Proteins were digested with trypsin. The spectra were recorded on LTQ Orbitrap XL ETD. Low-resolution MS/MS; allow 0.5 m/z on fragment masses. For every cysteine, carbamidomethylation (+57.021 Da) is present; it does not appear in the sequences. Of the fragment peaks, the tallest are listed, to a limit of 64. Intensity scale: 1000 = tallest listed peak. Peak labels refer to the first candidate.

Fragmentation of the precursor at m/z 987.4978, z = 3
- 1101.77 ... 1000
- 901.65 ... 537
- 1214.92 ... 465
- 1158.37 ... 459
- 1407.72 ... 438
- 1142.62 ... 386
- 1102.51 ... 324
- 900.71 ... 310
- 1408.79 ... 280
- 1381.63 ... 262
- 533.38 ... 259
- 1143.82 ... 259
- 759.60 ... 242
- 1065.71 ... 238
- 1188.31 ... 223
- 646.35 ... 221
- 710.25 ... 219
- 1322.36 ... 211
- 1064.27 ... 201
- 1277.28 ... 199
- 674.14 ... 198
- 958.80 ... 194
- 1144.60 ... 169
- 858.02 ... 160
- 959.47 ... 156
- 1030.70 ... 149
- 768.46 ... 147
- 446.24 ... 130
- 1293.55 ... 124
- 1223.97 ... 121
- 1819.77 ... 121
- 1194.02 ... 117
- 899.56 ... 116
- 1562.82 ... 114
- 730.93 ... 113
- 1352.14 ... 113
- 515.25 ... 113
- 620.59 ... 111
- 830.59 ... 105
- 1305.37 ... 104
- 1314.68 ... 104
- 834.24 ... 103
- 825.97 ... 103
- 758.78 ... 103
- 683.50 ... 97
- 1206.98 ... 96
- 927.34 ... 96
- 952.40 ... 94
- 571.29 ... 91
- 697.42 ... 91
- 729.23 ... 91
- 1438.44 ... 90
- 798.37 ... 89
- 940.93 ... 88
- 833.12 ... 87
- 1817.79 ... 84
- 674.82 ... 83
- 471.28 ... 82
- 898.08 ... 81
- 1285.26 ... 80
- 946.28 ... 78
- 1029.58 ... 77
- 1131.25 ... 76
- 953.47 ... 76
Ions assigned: y4+ = 446.24 | b5+ = 515.25 | y5+ = 533.38 | y6+ = 646.35 | y15++ = 758.78 | y7+ = 759.60 | b8-NH3+ = 798.37 | y8+ = 830.59 | b19-H2O++ = 900.71 | y9+ = 959.47 | y10+ = 1030.70 | b23++ = 1101.77 | y23++ = 1131.25 | b24++ = 1158.37 | y24++ = 1188.31 | b25++ = 1214.92 | y25++ = 1223.97 | b29++ = 1407.72 | b19+ = 1817.79
Best candidate: EVASQANDQAGDGTTTATVLAQ[+0.9840]AIISEGLK
Confidence in the match: less likely, 35%
Other possibilities: EVASQAN[+0.9840]DQAGDGTTTATVLAQAIISEGLK (less likely, 30%); EVASQANDQ[+0.9840]AGDGTTTATVLAQAIISEGLK (less likely, 15%)
Observed mass: 2959.472 Da